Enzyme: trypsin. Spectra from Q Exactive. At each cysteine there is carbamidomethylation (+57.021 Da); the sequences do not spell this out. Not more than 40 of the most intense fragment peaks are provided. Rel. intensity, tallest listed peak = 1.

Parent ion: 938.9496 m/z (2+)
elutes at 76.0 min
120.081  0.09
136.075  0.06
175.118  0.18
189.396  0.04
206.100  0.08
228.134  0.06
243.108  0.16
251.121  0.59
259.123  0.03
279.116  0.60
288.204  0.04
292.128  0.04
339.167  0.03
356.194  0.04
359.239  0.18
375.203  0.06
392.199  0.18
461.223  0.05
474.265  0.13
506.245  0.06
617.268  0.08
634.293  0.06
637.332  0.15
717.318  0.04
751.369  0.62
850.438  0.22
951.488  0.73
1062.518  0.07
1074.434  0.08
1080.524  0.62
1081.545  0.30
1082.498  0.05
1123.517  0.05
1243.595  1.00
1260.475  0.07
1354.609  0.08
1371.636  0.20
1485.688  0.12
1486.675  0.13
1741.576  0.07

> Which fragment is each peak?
[(175.118, "y1+"), (288.204, "y2+"), (359.239, "y3+"), (474.265, "y4+"), (637.332, "y5+"), (751.369, "y6+"), (850.438, "y7+"), (951.488, "y8+"), (1080.524, "y9+"), (1243.595, "y10+"), (1371.636, "y11+"), (1485.688, "y12+"), (279.116, "b2+"), (392.199, "b3+"), (506.245, "b4+"), (634.293, "b5+"), (1062.518, "y9-H2O+"), (1354.609, "y11-NH3+"), (617.268, "b5-NH3+"), (251.121, "a2+"), (228.134, "int. LN"), (243.108, "int. NQ"), (292.128, "int. QY"), (356.194, "int. LNQ"), (375.203, "int. FLN"), (120.081, "Imm-F"), (136.075, "Imm-Y")]

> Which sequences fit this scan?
{"MFLNQYETVNYDALR": 0.99}